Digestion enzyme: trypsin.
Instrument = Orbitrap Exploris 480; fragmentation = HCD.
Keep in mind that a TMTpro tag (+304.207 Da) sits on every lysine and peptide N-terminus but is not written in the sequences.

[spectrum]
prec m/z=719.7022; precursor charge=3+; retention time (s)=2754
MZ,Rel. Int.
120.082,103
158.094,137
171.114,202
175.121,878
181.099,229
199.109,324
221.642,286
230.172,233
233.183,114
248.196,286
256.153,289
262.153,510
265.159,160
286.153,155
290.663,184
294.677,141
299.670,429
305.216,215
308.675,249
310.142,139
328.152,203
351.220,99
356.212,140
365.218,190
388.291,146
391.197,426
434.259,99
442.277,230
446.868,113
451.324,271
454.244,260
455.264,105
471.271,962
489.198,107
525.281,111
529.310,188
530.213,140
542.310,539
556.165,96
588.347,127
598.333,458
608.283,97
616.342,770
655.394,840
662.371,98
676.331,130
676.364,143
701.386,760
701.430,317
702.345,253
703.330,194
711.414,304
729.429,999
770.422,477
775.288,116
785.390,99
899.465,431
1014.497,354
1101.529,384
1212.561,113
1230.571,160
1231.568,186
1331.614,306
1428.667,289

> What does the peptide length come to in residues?
17 residues.

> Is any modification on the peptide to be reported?
No reportable modification.

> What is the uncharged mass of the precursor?
Taking the proton mass 1.00728 off the m/z and then multiplying by 3 gives 2156.085 Da.

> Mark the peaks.
175.121: y1, 471.271: y4, 542.310: y5, 655.394: y6, 770.422: y7, 899.465: y8, 1014.497: y9, 1101.529: y10, 1230.571: y11, 1331.614: y12, 1428.667: y13, 442.277: b1, 221.642: b1²⁺, 529.310: b2, 265.159: b2²⁺, 616.342: b3, 308.675: b3²⁺, 729.429: b4, 365.218: b4²⁺, 158.094: y1-NH3, 286.153: y2-NH3, 454.244: y4-NH3, 525.281: y5-NH3, 1212.561: y11-H2O, 256.153: b2-H2O²⁺, 598.333: b3-H2O, 299.670: b3-H2O²⁺, 711.414: b4-H2O, 356.212: b4-H2O²⁺, 455.264: b6-H2O²⁺, 588.347: a3, 701.430: a4, 171.114: internal PT-CO, 181.099: internal PT-H2O, 199.109: internal PT, 310.142: internal PTE-H2O, 328.152: internal PTE, 530.213: internal PTESD, 305.216: cleaved tag, 1231.568: y11+i

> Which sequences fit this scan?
{"HSSLPTESDEDIAPAQR": "99%"}

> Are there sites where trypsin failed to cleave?
No, none.

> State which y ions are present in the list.
y1, y4, y5, y6, y7, y8, y9, y10, y11, y12 and y13.